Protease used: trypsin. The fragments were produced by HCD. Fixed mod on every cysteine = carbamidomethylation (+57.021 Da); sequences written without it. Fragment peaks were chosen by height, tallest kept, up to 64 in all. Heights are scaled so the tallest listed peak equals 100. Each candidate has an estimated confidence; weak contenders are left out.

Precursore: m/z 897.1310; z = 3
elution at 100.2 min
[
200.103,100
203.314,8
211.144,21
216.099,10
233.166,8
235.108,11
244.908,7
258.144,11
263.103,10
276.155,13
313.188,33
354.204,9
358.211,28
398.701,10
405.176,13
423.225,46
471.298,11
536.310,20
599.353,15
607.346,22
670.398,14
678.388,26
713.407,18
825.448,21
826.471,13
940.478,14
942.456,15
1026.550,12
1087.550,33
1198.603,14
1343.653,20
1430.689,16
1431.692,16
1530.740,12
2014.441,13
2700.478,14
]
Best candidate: AQLPLFLQNSFSGAQFDFAAIFEK
P(correct): 0.99
Mods: none; Formula: C128H185N29O35; Cleavages seen: 13 of 23; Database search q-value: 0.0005; Order not shown by the fragments: A1-Q2, P4-F6, L7-F11, G13-Q15, E23-K24
What each peak is: 200.103 = b2, 423.225 = y3, 1087.550 = y9, 313.188 = b3, 358.211 = int PLF, 678.388 = y6, 607.346 = y5, 211.144 = int LP, 825.448 = y7, 536.310 = y4, 1343.653 = y12, 1431.692 = y13 iso1, 1430.689 = y13, 599.353 = int PLFLQ, 940.478 = y8, 670.398 = b6, 276.155 = y2, 405.176 = int DFAA, 471.298 = int LPLF, 258.144 = y2-H2O, 235.108 = int SF, 216.099 = int SGA, 263.103 = int FD